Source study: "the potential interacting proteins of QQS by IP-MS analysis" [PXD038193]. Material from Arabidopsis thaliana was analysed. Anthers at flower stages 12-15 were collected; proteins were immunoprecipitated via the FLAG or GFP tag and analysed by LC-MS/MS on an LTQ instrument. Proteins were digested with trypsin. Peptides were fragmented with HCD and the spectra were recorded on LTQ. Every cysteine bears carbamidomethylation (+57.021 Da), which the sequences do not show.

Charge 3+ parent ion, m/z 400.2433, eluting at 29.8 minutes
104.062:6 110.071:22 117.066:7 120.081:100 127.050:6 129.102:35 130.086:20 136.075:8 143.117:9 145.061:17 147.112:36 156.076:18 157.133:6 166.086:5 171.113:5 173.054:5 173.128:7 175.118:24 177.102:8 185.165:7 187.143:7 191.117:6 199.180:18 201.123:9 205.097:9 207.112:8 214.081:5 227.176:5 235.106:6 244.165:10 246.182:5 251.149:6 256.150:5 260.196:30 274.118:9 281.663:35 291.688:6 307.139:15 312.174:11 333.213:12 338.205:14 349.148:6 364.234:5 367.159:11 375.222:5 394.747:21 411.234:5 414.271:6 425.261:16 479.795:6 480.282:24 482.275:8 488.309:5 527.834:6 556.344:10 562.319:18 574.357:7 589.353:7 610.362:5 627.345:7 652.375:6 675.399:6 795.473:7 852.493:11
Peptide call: SGLRPVTIDLK
Assignment confidence: 0.99
Mods: none
Elemental formula: C53H95N15O16
Share of listed intensity explained: 25%
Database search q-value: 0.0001
Peak annotations: a2+ = 117.07; b2-H2O+ = 127.05; y1-H2O+ = 129.10; y1-NH3+ = 130.09; b2+ = 145.06; y1+ = 147.11; b5++ = 256.15; y2+ = 260.20; y3+ = 375.22; y4+ = 488.31; y9++ = 527.83; y10++ = 556.34; y5+ = 589.35; b6+ = 610.36